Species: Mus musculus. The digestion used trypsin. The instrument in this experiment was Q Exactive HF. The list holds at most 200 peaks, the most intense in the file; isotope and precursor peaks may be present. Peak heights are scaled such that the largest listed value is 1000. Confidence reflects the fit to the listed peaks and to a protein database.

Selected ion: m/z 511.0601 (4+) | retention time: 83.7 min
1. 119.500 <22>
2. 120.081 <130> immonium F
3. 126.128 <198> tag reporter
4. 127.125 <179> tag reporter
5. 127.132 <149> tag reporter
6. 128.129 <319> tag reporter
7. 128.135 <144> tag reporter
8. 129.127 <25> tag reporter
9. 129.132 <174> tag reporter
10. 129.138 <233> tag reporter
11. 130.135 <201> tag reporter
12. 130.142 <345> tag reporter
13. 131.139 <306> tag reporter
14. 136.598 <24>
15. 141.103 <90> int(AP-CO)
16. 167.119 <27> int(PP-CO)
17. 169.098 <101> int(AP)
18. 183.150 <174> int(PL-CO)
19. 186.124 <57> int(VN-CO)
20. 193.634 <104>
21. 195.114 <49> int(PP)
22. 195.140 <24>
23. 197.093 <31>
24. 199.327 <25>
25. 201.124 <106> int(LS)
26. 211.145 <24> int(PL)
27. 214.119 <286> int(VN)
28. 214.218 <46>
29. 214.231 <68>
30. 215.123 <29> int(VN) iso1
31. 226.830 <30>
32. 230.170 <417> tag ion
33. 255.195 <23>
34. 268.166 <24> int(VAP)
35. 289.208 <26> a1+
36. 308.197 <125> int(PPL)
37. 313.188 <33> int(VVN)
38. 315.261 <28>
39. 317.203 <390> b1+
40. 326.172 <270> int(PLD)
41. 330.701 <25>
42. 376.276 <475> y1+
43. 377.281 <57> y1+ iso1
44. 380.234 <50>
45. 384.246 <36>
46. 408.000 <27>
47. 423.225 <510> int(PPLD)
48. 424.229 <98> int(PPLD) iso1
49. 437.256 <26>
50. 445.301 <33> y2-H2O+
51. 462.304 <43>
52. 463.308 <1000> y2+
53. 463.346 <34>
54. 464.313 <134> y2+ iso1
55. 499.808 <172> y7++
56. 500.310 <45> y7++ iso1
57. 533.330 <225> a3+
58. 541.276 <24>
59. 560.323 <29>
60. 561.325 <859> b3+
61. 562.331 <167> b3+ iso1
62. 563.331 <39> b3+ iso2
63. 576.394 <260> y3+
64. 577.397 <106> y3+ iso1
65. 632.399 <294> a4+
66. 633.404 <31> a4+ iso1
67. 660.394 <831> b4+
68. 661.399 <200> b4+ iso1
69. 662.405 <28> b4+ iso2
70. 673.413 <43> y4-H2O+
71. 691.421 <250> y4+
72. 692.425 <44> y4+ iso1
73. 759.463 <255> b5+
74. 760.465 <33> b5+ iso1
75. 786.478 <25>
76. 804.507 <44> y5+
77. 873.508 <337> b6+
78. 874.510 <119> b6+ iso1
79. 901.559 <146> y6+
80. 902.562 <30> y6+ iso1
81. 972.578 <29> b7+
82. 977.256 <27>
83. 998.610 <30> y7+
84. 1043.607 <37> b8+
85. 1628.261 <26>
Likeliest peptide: (tmt)-SPFVVNVAPPLDLSK(tmt)
Certainty: high
Mods: a TMT 6/10/11-plex tag on the N-terminus and a TMT 6/10/11-plex tag on K15 | Mass error: +4.3 ppm | Share of listed intensity explained: 94% | Species: Mus musculus | Order not fixed by the main ion series: P2-F3